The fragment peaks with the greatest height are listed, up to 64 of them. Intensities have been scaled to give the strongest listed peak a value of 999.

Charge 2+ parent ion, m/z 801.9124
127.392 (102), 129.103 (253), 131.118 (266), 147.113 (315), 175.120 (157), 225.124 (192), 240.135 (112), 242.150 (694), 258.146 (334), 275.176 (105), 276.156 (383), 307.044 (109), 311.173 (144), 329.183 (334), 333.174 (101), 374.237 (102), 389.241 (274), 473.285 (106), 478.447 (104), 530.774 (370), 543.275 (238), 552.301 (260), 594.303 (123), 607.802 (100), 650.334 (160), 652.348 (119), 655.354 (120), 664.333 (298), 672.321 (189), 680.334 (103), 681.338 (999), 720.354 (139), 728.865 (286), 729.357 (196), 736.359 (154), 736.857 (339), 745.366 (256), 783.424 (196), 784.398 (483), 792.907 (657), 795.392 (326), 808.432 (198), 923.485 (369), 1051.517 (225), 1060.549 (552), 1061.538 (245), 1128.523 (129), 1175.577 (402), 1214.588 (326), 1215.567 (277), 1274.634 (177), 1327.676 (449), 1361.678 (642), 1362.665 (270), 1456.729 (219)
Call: LQSVDHKNEYLEK (0.99)
Modifications: none
Elemental formula: C70H111N19O24
Monoisotopic mass: 1601.8049 Da
Mass error: +3.3 ppm
Matched intensity: 76%
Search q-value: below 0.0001
Precursor neutral mass: 1601.810 Da
Residues the ladder does not order: none
Assigned peaks:
ion	m/z
y(1)+	147.113
y(2)+	276.156
y(3)+	389.241
y(4)+	552.301
y(5)+	681.338
y(6)+	795.392
y(7)+	923.485
y(8)+	1060.549
y(8)++	530.774
y(9)+	1175.577
y(10)+	1274.634
y(11)+	1361.678
y(12)++	745.366
b(2)+	242.150
b(3)+	329.183
b(5)+	543.275
b(6)+	680.334
b(7)+	808.432
b(9)+	1051.517
b(10)+	1214.588
b(10)++	607.802
b(11)+	1327.676
b(11)++	664.333
b(12)+	1456.729
b(12)++	728.865
y(1)-H2O+	129.103
y(2)-H2O+	258.146
y(11)-H2O++	672.321
y(12)-H2O++	736.359
y(12)-NH3++	736.857
b(2)-NH3+	225.124
b(3)-H2O+	311.173
b(12)-NH3++	720.354
p-H2O++	792.907

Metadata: Organisms in this study: Cellulophaga lytica and Pseudosulfitobacter pseudonitzschiae. The digest was prepared with trypsin. Acquisition details: instrument Orbitrap Exploris 480, fragmentation HCD.